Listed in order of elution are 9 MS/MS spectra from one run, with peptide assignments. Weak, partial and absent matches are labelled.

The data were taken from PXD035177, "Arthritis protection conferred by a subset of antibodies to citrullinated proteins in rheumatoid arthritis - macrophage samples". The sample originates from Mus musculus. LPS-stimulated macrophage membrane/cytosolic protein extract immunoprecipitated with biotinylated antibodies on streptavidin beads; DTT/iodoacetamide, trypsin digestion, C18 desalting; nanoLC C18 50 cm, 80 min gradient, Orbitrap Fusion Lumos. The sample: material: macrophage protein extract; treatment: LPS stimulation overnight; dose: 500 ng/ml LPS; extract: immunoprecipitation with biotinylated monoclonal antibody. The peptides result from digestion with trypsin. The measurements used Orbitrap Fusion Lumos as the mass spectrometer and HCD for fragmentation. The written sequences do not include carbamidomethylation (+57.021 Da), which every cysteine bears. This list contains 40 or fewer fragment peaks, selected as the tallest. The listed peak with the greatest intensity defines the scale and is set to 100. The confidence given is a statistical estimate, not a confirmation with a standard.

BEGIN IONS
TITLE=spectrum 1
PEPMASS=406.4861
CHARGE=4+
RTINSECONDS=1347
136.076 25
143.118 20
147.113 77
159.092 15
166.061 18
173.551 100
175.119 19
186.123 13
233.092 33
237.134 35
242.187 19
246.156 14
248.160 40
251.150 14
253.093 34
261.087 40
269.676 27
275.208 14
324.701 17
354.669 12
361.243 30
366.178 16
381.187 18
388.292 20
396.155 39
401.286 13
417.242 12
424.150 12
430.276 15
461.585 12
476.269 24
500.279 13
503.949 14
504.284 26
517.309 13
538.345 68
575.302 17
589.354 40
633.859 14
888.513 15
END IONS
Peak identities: 147.113 (y1 +K); 248.160 (y2 +T); 361.243 (y3 +L); 476.269 (y4 +D); 589.354 (y5 +L); 888.513 (y8 +NGK); 633.859 (y11(2+) +HLQ); 503.949 (y13(3+) +KD); 242.187 (b2 +IK); 500.279 (y9-NH3(2+)); 366.178 (DHL internal); 381.187 (KDH internal)
Best match: IKDHLQNGKLDLTK
Estimated confidence: almost certain
Modifications: none
Theoretical neutral mass: 1621.9152 Da
Cleavages seen: 9 of 13
Source protein: Nucleolar RNA helicase 2 (Ddx21, Q9JIK5)

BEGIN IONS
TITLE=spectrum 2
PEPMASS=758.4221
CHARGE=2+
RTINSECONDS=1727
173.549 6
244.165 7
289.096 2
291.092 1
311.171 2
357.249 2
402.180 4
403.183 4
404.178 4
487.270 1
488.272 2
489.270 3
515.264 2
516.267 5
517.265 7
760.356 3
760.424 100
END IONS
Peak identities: no assignments
Best match: not identified

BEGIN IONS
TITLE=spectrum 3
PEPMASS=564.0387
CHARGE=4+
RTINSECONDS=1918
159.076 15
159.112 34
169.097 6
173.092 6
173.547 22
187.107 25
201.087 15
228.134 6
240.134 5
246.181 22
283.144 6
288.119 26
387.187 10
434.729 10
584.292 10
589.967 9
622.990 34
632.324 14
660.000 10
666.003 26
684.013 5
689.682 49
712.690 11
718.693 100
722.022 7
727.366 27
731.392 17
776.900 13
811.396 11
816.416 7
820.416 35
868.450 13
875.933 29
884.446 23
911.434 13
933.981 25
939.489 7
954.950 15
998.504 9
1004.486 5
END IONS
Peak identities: 246.181 (y2 +VK); 632.324 (y5 +EQE); 731.392 (y6 +V); 868.450 (y7 +H); 434.729 (y7(2+)); 939.489 (y8 +A); 727.366 (y12(2+)); 776.900 (y13(2+) +V); 820.416 (y14(2+) +S); 884.446 (y15(2+) +Q); 589.967 (y15(3+)); 933.981 (y16(2+) +V); 622.990 (y16(3+)); 998.504 (y17(2+) +E); 666.003 (y17(3+)); 689.682 (y18(3+) +A); 718.693 (y19(3+) +S); 187.107 (b2 +VS); 387.187 (b4 +AE); 875.933 (b16(2+)); 584.292 (b16(3+)); 1004.486 (b18(2+) +QE); 169.097 (b2-H2O); 240.134 (b3-H2O); 159.112 (a2); 159.076 (SA internal); 173.092 (AE-CO internal); 201.087 (AE internal); 228.134 (VQ internal); 288.119 (SAE internal)
Best match: VSAEVQSVKEEQAHVEQEVK
Estimated confidence: almost certain
Modifications: none
Theoretical neutral mass: 2252.1285 Da
Cleavages seen: 14 of 19
Source protein: Macrophage scavenger receptor types I and II (Msr1, P30204)

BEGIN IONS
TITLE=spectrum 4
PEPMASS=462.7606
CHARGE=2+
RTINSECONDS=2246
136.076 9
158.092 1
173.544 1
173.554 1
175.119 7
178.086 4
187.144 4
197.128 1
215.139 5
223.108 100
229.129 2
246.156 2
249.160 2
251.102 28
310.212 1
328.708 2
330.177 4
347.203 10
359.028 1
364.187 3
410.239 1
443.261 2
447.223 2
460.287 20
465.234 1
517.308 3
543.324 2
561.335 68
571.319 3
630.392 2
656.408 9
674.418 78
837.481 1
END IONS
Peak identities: 460.287 (y4); 561.335 (y5 +T); 674.418 (y6 +I); 251.102 (b2 +YS); 364.187 (b3 +I); 465.234 (b4 +T); 443.261 (y4-NH3); 543.324 (y5-H2O); 656.408 (y6-H2O); 328.708 (y6-H2O(2+)); 447.223 (b4-H2O); 223.108 (a2); 187.144 (IT-CO internal); 197.128 (IT-H2O internal); 215.139 (IT internal); 136.076 (imm. Y)
Best match: YSITAKNK
Estimated confidence: highly likely
Modifications: none
Theoretical neutral mass: 923.5076 Da
Cleavages seen: 3 of 7
Source protein: Titin (Ttn, A2ASS6)

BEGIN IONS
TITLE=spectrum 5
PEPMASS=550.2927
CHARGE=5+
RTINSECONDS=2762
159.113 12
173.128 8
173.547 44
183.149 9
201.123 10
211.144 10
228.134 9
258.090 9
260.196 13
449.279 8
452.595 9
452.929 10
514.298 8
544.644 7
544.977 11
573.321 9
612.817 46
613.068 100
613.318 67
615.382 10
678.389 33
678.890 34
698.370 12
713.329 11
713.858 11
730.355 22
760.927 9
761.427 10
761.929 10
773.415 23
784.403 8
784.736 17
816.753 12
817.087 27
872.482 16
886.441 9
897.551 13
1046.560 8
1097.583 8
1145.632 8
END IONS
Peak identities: 514.298 (y4); 886.441 (y7 +DAW); 713.858 (y11(2+)); 1046.560 (y17(2+)); 784.403 (y19(3+) +CV); 816.753 (y20(3+) +P); 201.123 (b2 +LS); 173.128 (a2); 784.736 (y19(3+)+i); 817.087 (y20(3+)+i)
Best match: LSVPCVSPKPQKPWEKDAWEIPR
Estimated confidence: highly likely
Modifications: only the fixed ones
Theoretical neutral mass: 2746.4265 Da
Cleavages seen: 7 of 22
Source protein: Tyrosine-protein kinase HCK (Hck, P08103)

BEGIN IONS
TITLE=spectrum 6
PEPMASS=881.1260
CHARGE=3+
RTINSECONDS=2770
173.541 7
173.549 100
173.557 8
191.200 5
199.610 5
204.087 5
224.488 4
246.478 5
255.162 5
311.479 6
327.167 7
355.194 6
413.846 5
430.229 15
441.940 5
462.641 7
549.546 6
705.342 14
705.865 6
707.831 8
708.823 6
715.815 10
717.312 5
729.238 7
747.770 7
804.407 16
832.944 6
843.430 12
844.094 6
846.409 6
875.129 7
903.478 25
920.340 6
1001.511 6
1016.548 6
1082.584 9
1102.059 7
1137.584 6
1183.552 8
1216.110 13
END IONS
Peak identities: 430.229 (y4); 705.342 (y7 +SST); 804.407 (y8 +V); 903.478 (y9 +V); 1001.511 (y19(2+)); 1216.110 (y24(2+)); 843.430 (y25(3+) +P); 705.865 (b14(2+)); 875.129 (p-H2O(3+)); 327.167 (PSAA internal)
Best match: LPSAATVQGDLKNDNTLVVSSTPEGK
Estimated confidence: highly likely
Modifications: none
Theoretical neutral mass: 2640.3606 Da
Cleavages seen: 8 of 25
Source protein: E3 ubiquitin-protein ligase RNF213 (Rnf213, E9Q555)

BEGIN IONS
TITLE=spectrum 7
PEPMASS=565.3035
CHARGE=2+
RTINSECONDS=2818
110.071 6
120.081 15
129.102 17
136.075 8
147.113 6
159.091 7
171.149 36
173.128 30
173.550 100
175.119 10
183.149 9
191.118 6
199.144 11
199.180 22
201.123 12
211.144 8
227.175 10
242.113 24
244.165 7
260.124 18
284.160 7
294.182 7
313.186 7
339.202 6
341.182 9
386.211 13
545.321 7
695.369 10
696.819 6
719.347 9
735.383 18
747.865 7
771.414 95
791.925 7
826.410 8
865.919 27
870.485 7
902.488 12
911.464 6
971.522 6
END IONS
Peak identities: 175.119 (y1 +R); 545.321 (y4 +LWA); 771.414 (y6 +PE); 386.211 (y6(2+)); 870.485 (y7 +V); 971.522 (y8 +T); 260.124 (b3 +SAT); 242.113 (b3-H2O); 341.182 (b4-H2O); 159.091 (imm. W)
Best match: SATVPELWAR
Estimated confidence: almost certain
Modifications: none
Theoretical neutral mass: 1128.5928 Da
Cleavages seen: 5 of 9
Source protein: DENN domain-containing protein 4B (Dennd4b, Q3U1Y4)

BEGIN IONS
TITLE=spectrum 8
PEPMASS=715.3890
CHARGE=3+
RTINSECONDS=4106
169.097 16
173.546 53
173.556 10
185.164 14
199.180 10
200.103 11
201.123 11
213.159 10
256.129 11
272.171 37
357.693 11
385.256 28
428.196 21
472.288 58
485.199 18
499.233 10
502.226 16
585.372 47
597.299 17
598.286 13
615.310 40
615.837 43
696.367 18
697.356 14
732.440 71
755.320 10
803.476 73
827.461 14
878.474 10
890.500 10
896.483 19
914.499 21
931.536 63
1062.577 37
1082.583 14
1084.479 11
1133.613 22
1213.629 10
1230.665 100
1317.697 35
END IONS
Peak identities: 272.171 (y2 +PR); 385.256 (y3 +L); 472.288 (y4 +S); 585.372 (y5 +I); 732.440 (y6 +F); 803.476 (y7 +A); 931.536 (y8 +Q); 1062.577 (y9 +M); 1133.613 (y10 +A); 1230.665 (y11 +P); 615.837 (y11(2+)); 1317.697 (y12 +S); 200.103 (b2 +QA); 502.226 (b6); 615.310 (b7 +I); 827.461 (b9 +VL); 914.499 (b10 +S); 1082.583 (b12 +PA); 1213.629 (b13 +M); 485.199 (b6-NH3); 597.299 (b7-H2O); 598.286 (b7-NH3); 696.367 (b8-H2O); 697.356 (b8-NH3); 896.483 (b10-H2O); 169.097 (PA internal); 185.164 (IV-CO internal); 201.123 (LS internal); 213.159 (IV internal); 256.129 (SPA internal); 428.196 (PAMQ internal); 499.233 (PAMQA internal)
Best match: QASSGAIVLSPAMQAFISLPR
Estimated confidence: almost certain
Modifications: none
Theoretical neutral mass: 2143.1460 Da
Cleavages seen: 14 of 20
Source protein: Nck-associated protein 1-like (Nckap1l, Q8K1X4)

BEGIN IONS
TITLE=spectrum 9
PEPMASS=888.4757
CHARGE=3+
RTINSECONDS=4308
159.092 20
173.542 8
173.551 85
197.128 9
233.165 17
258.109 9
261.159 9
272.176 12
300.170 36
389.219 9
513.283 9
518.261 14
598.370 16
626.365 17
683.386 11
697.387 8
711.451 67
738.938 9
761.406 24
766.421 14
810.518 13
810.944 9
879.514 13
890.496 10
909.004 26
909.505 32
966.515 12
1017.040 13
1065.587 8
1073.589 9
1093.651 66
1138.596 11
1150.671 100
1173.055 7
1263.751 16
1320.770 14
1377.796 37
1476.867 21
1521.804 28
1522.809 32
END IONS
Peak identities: 1521.804 (y13); 761.406 (y13(2+)); 810.944 (y14(2+) +V); 909.004 (y16(2+) +PV); 966.515 (y17(2+) +D); 1017.040 (y18(2+) +T); 1073.589 (y19(2+) +L); 261.159 (b2 +FL); 389.219 (b3 +Q); 518.261 (b4 +E); 233.165 (a2); 909.505 (y16(2+)+i); 1522.809 (y13+i)
Best match: FLQELTDPVVPFHLYDAFISLAK
Estimated confidence: highly likely
Modifications: none
Theoretical neutral mass: 2662.4047 Da
Cleavages seen: 8 of 22
Source protein: GEM-interacting protein (Gmip, Q6PGG2)